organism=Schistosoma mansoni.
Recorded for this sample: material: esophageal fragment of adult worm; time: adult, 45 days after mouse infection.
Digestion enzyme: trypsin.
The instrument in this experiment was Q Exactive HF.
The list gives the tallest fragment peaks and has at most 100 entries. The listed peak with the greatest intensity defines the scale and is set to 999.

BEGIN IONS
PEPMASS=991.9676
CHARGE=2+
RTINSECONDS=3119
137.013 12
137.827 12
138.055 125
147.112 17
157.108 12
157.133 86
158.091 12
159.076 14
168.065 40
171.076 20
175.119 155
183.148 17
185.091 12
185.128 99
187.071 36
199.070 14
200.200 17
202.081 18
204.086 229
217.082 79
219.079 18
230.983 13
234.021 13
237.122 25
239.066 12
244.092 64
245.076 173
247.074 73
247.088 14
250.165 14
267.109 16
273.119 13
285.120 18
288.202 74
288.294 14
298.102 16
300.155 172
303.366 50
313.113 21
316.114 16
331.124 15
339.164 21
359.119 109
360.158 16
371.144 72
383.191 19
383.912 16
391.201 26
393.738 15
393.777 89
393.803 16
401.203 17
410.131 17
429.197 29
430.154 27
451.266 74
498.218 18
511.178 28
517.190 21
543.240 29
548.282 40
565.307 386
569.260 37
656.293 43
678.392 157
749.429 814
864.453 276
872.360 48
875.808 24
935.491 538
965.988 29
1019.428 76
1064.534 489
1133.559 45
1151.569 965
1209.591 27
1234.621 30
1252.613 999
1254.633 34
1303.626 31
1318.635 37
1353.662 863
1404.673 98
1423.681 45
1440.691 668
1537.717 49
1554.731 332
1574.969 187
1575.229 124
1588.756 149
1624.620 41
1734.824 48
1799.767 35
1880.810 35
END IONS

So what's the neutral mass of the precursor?
First m/z − 1.00728, then × 2: 1981.921 Da.

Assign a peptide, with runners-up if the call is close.
LADENSTTSEADAINYIR (confidence 99%)

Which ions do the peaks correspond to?
y1-H2O	157.108
a2	157.133
y1-NH3	158.091
int AD-CO	159.076
y1	175.119
b2	185.128
int AD	187.071
int SE-H2O	199.070
int NS	202.081
int SE	217.082
int EN	244.092
int DE	245.076
y2	288.202
int ADE-H2O	298.102
b3	300.155
int ENS-H2O	313.113
int ADE	316.114
int ENS	331.124
int DEN	359.119
a4	401.203
b4	429.197
int ADEN	430.154
y3	451.266
b5	543.240
y4-NH3	548.282
y4	565.307
y5	678.392
y6	749.429
y7	864.453
y8	935.491
y9	1064.534
y10-H2O	1133.559
y10	1151.569
y11	1252.613
y12	1353.662
y13	1440.691
y14-NH3	1537.717
y14	1554.731